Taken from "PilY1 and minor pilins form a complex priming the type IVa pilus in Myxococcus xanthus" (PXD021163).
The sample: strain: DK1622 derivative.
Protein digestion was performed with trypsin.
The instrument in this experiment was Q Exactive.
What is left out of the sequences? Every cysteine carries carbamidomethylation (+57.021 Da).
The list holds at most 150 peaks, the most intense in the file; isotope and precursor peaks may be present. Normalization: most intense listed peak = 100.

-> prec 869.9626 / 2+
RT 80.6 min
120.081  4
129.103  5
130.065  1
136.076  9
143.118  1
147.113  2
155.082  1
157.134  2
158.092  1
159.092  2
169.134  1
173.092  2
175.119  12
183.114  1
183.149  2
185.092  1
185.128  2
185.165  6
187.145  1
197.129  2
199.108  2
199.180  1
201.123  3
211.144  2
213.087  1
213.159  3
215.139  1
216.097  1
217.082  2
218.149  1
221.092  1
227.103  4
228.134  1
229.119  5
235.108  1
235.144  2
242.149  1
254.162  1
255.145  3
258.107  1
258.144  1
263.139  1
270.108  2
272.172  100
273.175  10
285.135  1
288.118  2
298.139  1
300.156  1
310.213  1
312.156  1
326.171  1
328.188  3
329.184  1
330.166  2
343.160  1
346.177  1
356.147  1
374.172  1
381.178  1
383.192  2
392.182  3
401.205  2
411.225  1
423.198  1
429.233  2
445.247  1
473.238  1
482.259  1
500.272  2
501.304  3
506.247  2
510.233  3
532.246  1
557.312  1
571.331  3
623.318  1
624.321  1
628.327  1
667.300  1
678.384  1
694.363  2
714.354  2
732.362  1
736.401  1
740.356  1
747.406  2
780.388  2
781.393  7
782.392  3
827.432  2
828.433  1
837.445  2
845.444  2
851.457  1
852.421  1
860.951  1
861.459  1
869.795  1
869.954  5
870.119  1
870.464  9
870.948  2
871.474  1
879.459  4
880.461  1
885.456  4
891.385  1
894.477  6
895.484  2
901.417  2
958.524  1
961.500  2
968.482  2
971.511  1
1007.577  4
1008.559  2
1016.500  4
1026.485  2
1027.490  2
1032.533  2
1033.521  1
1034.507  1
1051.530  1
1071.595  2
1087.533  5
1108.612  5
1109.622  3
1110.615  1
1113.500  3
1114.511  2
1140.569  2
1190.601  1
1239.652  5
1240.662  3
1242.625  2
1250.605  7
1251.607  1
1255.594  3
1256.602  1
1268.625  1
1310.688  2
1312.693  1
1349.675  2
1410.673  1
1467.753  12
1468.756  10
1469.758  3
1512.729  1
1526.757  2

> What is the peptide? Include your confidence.
VLDTAMTLISHGLDPR
Probability: 99%

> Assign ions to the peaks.
  155.082 internal-TA-H2O
  158.092 y1-NH3
  173.092 internal-TA
  175.119 y1
  183.114 internal-IS-H2O
  185.092 internal-DP-CO
  185.165 a2
  187.145 internal-TL-CO
  197.129 internal-TL-H2O
  201.123 internal-IS
  213.087 internal-DP
  213.159 b2
  215.139 internal-TL
  217.082 internal-DT
  254.162 y2-H2O
  255.145 y2-NH3
  270.108 internal-DTA-H2O
  272.172 y2
  273.175 y2 isotope
  288.118 internal-DTA
  312.156 internal-LDT-H2O
  326.171 internal-LDP
  328.188 b3
  330.166 internal-LDT
  346.177 internal-MTL
  383.192 internal-GLDP
  401.205 internal-LDTA
  411.225 b4-H2O
  423.198 internal-HGLD
  429.233 b4
  482.259 b5-H2O
  500.272 b5
  694.363 y6
  714.354 b7-H2O
  732.362 b7
  781.393 y7
  782.392 y7 isotope
  827.432 b8-H2O
  845.444 b8
  860.951 precursor-H2O++
  861.459 precursor-H2O++ isotope
  894.477 y8
  895.484 y8 isotope
  958.524 b9
  1108.612 y10
  1109.622 y10 isotope
  1239.652 b12
  1240.662 b12 isotope
  1310.688 y12
  1467.753 b14
  1468.756 b14 isotope
  1469.758 b14 2nd isotope
  1526.757 y14
Likely also present: EVYVYAMGQEPWLR [z=2] - b2 229.119, b3 392.182, y4 571.331, y6 828.433, y7 885.456, y8 1016.500, y9 1087.533, y10 1250.605, y11 1349.675, y12 1512.729